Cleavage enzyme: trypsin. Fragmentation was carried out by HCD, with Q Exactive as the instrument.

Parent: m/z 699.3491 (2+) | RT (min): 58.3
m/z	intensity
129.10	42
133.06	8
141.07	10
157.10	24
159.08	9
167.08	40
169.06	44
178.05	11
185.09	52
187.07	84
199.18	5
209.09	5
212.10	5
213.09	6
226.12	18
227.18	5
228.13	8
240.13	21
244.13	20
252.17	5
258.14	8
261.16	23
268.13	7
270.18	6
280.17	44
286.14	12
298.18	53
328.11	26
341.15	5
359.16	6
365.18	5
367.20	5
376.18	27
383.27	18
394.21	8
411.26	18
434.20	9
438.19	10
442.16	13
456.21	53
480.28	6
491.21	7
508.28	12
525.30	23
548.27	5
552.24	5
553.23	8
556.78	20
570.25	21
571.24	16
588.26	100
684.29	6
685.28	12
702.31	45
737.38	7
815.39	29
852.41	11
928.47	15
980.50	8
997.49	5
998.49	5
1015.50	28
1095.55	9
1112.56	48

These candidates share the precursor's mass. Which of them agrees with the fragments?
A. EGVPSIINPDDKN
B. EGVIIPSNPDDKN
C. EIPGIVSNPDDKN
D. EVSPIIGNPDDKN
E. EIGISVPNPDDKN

Answer: A
Matched ions (b and y): 13 for A, 10 for B, 6 for C, 6 for D and 6 for E.

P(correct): 99%
Ions assigned: 129.10 (int GV-CO), 133.06 (y1+), 157.10 (int GV), 159.08 (a2+), 167.08 (int PS-H2O), 169.06 (b2-H2O+), 185.09 (int PS), 187.07 (b2+), 199.18 (int II-CO), 212.10 (int NP), 213.09 (int PD), 227.18 (int II), 228.13 (int IN), 244.13 (y2-NH3+), 258.14 (a3+), 261.16 (y2+), 268.13 (b3-H2O+), 280.17 (int PSI-H2O), 286.14 (b3+), 298.18 (int PSI), 328.11 (int PDD), 359.16 (y3-NH3+), 365.18 (b4-H2O+), 376.18 (y3+), 411.26 (int PSII), 442.16 (int NPDD), 456.21 (int PDDK), 491.21 (y4+), 525.30 (int PSIIN), 548.27 (y10-NH3++), 556.78 (y10++), 570.25 (y5-H2O+), 571.24 (y5-NH3+), 588.26 (y5+), 684.29 (y6-H2O+), 685.28 (y6-NH3+), 702.31 (y6+), 815.39 (y7+), 928.47 (y8+), 997.49 (y9-H2O+), 998.49 (y9-H2O+ isotope), 1015.50 (y9+), 1112.56 (y10+)